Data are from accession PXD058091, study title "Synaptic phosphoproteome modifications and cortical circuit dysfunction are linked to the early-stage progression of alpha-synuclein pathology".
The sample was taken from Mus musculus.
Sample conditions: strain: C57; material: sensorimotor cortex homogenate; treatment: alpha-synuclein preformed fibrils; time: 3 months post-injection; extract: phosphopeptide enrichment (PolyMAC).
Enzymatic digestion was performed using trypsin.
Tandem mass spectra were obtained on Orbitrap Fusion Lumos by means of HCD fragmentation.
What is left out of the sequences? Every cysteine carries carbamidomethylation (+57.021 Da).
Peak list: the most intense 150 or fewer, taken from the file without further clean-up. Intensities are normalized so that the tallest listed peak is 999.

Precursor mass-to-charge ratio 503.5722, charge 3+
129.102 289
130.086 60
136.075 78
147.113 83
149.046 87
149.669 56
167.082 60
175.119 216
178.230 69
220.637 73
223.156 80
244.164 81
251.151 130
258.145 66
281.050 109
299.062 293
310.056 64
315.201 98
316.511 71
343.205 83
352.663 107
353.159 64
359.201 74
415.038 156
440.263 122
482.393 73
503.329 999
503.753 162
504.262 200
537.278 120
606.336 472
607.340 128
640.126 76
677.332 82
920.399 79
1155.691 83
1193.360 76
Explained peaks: 175.12 y1, 220.64 y4 2+, 223.16 a2, 251.15 b2, 343.21 y3, 352.66 y6 2+, 440.26 y4, 606.34 y6-H3PO4, 607.34 y6-H3PO4 isotope, 677.33 b7
Hits: {"HLPGSGQQPS[+79.9663]PPAR": 0.90}
Formula: C61H98N21O22P | Share of listed intensity explained: 29% | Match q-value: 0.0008 | Species: Mus musculus | Order not shown by the fragments: H1-L2, P3-Q7, P9-S10, P12-A13